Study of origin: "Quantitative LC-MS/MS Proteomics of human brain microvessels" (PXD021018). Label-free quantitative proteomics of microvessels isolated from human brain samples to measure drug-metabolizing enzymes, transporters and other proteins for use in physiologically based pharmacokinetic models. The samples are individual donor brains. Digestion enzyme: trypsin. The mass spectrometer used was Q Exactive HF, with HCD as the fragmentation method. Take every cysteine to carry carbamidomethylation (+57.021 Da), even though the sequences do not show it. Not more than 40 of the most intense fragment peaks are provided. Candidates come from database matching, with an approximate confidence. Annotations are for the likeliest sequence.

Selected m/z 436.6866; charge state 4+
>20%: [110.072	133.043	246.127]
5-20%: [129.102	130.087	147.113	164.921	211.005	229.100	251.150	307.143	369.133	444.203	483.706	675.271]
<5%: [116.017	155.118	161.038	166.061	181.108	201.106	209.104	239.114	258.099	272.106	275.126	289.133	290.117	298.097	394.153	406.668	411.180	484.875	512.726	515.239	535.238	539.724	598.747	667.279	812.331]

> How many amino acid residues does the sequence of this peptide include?
14 residues in total.

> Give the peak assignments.
y1 (147.11); y2 (307.14); y3 (444.20); y4 (515.24); y5 (675.27); y6 (812.33); y6²⁺ (406.67); y8²⁺ (483.71); y10²⁺ (598.75); y11²⁺ (667.28); b3 (411.18); b9²⁺ (535.24); y1-H2O (129.10); y1-NH3 (130.09); y2-H2O (289.13); y2-NH3 (290.12); a1 (133.04); a2 (246.13); internal AH-CO (181.11); internal AH (209.10); internal HT (239.11); internal LH (251.15); internal HH (275.13); internal HC (298.10); internal HCA (369.13); Imm-H (110.07)

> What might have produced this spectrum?
CLHHTEGPHCAHCK
Match confidence: 99%